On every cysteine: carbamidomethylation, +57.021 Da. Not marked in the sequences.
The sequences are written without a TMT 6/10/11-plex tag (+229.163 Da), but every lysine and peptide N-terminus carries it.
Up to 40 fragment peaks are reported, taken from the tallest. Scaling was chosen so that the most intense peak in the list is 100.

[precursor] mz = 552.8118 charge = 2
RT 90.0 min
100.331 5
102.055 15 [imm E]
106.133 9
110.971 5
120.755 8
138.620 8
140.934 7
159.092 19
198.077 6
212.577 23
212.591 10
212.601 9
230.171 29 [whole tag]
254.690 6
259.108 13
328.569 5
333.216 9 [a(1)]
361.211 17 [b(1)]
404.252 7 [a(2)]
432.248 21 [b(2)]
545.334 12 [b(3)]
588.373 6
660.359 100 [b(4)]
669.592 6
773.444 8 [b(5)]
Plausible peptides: {"MALDIEIA": 0.95}
PTMs: only the fixed ones
Precursor mass error: -0.8 ppm
Share of listed intensity explained: 60%
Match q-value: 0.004
Order taken from the database: E6-A8

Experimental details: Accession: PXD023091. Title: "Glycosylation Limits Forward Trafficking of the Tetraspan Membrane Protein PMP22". The sample derives from Homo sapiens. Sample details: strain: HEK293; material: cell lysate; treatment: anti-myc co-immunoprecipitation (PMP22 bait); extract: anti-myc immunoprecipitate; method: TMT 6-plex, MudPIT LC-MS/MS. Protein digestion was performed with trypsin. Tandem mass spectra were obtained by HCD.